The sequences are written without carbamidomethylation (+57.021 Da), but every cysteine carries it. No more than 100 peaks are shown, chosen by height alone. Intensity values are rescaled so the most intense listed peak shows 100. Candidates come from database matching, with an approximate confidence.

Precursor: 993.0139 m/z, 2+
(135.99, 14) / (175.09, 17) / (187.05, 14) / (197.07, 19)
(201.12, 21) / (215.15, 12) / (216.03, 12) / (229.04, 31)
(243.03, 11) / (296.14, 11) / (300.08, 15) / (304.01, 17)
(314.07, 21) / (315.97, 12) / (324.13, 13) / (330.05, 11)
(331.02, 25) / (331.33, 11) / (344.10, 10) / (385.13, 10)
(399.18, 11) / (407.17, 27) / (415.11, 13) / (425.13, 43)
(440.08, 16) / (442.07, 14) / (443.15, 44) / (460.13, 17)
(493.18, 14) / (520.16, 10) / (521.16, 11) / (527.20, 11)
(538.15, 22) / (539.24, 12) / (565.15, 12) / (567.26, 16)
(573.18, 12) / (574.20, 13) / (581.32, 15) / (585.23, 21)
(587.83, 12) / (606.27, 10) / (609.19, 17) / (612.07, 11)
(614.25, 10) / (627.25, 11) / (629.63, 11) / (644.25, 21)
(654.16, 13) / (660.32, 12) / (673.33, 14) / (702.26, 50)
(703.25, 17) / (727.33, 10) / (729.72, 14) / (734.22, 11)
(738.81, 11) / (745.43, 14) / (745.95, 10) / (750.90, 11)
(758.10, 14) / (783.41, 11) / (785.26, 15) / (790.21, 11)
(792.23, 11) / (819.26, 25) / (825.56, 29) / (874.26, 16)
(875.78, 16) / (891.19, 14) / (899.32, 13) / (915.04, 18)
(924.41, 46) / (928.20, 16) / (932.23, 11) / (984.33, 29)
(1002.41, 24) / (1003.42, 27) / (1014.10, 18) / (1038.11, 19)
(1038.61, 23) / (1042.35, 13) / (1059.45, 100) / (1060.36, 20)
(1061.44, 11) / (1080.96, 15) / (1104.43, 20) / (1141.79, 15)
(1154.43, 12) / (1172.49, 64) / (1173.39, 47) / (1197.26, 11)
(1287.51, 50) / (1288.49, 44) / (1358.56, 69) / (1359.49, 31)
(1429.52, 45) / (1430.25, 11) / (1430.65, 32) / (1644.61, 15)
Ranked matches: {"EVITLAADLGQGDELEGVR": "99%"}
Elemental formula: C84H141N23O32; Intensity explained: 47%; Bond coverage: 14 of 18; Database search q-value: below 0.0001; Protein: Argininosuccinate synthase (argG, Q117P0); Location: 32-50; Species: Trichodesmium erythraeum; Neutral mass: 1984.013 Da; Stretches of unproven order: E1-V2, I3-T4, G12-D13, G17-V18
Annotation: 175.09 = y1+ | 201.12 = a2+ | 229.04 = b2+ | 314.07 = a3+ or y3-NH3+ | 324.13 = b3-H2O+ | 331.02 = y3+ | 415.11 = a4+ | 425.13 = b4-H2O+ | 443.15 = b4+ | 460.13 = y4+ | 538.15 = b5-H2O+ | 573.18 = y5+ | 609.19 = b6-H2O+ | 627.25 = b6+ | 644.25 = y12++ | 702.26 = y6+ | 703.25 = y6+ M+1 | 785.26 = a8+ | 874.26 = y8+ | 1002.41 = y9+ | 1042.35 = y10-NH3+ | 1059.45 = y10+ | 1060.36 = y10+ M+1 | 1172.49 = y11+ | 1173.39 = y11+ M+1 | 1287.51 = y12+ | 1288.49 = y12+ M+1 | 1358.56 = y13+ | 1359.49 = y13+ M+1 | 1429.52 = y14+

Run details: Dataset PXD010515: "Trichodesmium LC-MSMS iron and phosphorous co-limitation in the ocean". Sample: Trichodesmium erythraeum IMS101. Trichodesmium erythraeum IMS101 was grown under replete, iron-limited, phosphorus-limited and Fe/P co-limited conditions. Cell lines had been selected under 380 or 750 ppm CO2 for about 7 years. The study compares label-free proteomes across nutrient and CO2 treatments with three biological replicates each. The sample: strain: IMS101. Digestion protease: trypsin. Source instrument: Orbitrap Fusion. Fragment tolerance: 0.5 m/z.